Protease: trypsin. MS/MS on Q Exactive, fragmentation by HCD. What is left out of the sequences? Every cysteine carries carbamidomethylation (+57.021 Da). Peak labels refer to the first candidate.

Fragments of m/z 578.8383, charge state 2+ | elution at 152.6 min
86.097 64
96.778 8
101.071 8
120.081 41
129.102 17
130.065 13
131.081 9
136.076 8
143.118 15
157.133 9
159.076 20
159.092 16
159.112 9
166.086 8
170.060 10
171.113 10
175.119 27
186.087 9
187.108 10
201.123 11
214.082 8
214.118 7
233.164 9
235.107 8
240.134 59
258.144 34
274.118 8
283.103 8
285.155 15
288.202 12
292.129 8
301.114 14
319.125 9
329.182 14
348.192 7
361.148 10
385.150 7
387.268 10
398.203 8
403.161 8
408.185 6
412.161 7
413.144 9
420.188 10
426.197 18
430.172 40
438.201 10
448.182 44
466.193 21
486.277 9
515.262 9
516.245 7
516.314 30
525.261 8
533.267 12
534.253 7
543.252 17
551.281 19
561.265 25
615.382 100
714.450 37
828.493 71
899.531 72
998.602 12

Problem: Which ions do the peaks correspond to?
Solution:
615.38: y5+
899.53: y8+
828.49: y7+
86.10: imm L/I
240.13: b3-H2O+
714.45: y6+
258.14: b3+
516.31: y4+
175.12: y1+
159.08: b2+
426.20: b5-NH3+
285.16: int. VAN
143.12: int. VA-CO
329.18: b4+
998.60: y9+
288.20: y2+
387.27: y3+
187.11: int. SV
171.11: int. VA
131.08: a2+
159.11: int. SV-CO
186.09: int. AN
525.26: b6-NH3+
214.12: int. NV

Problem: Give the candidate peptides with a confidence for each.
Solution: ASVANVVEVLR (prob. 0.99)